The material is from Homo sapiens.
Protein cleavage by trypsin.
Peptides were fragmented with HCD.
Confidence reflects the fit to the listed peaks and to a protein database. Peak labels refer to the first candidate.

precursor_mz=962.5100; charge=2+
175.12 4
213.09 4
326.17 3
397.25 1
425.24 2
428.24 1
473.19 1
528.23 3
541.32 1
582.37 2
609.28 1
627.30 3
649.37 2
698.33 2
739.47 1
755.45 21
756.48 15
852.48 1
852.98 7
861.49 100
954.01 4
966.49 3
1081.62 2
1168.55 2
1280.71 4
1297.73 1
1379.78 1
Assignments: 175.12: y1, 756.48: y6, 1297.73: y11, 649.37: y11 2+, 755.45: y13 2+, 861.49: y15 2+, 528.23: b5, 627.30: b6, 698.33: b7, 1168.55: b11, 428.24: y3-NH3, 541.32: y4-NH3, 739.47: y6-NH3, 1081.62: y9-NH3, 1280.71: y11-NH3, 1379.78: y12-NH3, 852.48: y15-H2O 2+, 852.98: y15-NH3 2+, 609.28: b6-H2O, 954.01: p-NH3 2+, 213.09: internal DP, 326.17: internal PDL, 425.24: internal PDLV
Best match: SDPDLVAQNIDVVLNRR 90%
Modifications: none
Mass error: -6.2 ppm
From protein: Nuclear RNA export factor 1 (NXF1, Q9UBU9)
Taxon: Homo sapiens